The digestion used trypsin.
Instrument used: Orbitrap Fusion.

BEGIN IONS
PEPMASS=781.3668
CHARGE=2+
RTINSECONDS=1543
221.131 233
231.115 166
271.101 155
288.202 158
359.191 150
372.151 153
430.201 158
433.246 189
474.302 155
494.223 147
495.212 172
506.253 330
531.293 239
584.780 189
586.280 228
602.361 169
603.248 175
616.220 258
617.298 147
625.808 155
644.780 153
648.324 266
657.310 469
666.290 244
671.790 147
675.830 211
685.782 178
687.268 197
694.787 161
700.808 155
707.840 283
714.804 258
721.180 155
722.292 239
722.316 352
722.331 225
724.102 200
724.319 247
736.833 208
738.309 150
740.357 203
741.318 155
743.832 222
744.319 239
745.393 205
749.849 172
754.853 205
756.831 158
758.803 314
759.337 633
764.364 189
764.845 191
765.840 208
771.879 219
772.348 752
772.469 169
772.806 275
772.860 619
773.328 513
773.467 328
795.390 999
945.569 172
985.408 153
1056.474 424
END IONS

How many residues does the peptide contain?
Number of residues: 13.

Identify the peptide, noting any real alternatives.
{"FTSGINM[+15.9949]TYQDIR": "almost certain, 99%"}

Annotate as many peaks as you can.
y2 288.202 | y4 531.293 | y6 795.390 | y8 1056.474 | y11^2+ 657.310 | y12^2+ 707.840 | b5 506.253 | y12-CH4SO^2+ 675.830 | b2-H2O 231.115 | a2 221.131 | precursor-NH3^2+ 772.860 | TSGI internal 359.191
Another precursor seems to contribute: ADNADEATGIQIVSR, charge 2, m/z 780.38; its peaks: b4 372.151 | y4 474.302 | y5 602.361 | b6 616.220 | y7 772.469